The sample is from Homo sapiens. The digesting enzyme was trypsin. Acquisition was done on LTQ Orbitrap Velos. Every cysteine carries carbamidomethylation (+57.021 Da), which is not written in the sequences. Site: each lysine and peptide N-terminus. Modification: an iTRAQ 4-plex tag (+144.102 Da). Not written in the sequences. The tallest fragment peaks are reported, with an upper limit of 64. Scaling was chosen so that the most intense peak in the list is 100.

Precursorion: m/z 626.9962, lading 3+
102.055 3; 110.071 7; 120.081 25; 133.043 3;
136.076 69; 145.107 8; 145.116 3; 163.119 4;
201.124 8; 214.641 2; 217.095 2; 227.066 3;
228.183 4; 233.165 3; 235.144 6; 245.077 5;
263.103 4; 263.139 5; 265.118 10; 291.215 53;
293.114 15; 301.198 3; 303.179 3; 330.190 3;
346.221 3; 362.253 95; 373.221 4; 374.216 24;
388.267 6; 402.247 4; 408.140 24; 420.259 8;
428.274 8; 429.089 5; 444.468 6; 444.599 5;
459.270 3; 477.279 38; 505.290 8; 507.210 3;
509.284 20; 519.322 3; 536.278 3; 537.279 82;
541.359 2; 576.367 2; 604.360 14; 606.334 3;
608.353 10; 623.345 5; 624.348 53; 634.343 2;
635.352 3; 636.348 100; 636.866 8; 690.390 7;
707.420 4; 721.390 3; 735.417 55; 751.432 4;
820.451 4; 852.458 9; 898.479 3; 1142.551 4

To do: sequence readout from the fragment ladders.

The uncharged mass of the precursor at m/z 626.9962 (3+) is 1877.967 Da.

y ladder as read from the C-terminus, with water plus a proton (19.018) as the base:
y1 291.215: +272.197 = K(+144.10)
y2 362.253: +71.038 = A
y3 477.279: +115.026 = D
y4 624.348: +147.069 = F
y6 852.458: +228.110 = a gap that could be D + L/I, or E + V, or M + P
MH+ - last y ion: 1026.52 = an unresolved gap

Stepping through the b ions from the N-terminus, beginning from a proton (1.007):
b2 303.179: +302.172 = a gap that could be A + S, or G + T, after taking off the terminal +144.10
b3 374.216: +71.037 = A
b4 537.279: +163.063 = Y
b5 636.348: +99.069 = V
b6 735.417: +99.069 = V
b7 898.479: +163.062 = Y
b9 1142.551: +244.072 = a gap that could be D + E, or M(+15.99) + P

Joining the ladders at b 898.479 and y 852.458: 129.04 = E
Joining the ladders at b 1142.551 and y 852.458: 115.03 = D
Joining the ladders at b 1142.551 and y 624.348: 113.08 = L/I

From these steps alone: <gap 302.172>AYVVYEDLFDAK. Leu and Ile weigh the same, so both are written L.

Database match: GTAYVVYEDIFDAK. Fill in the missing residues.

302.172: [iTRAQ4plex]-GT, 302.171 by calculation
Whole peptide: calculated 1877.965 Da, measured 1877.967.

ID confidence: 99%
Assigned peaks:
ion	m/z
imm. E	102.055
imm. F	120.081
imm. Y	136.076
internal ED-18	227.066
internal YV-28	235.144
internal ED	245.077
internal FD	263.103
internal YV	263.139
internal YE-28	265.118
y1	291.215
internal YE	293.114
b2	303.179
a3	346.221
y2	362.253
b3	374.216
internal YED	408.140
y3-18	459.270
y3	477.279
internal VYED	507.210
a4	509.284
b4	537.279
y4-18	606.334
a5	608.353
y4	624.348
b5	636.348
a6	707.420
b6	735.417
y6	852.458
b7	898.479
b9	1142.551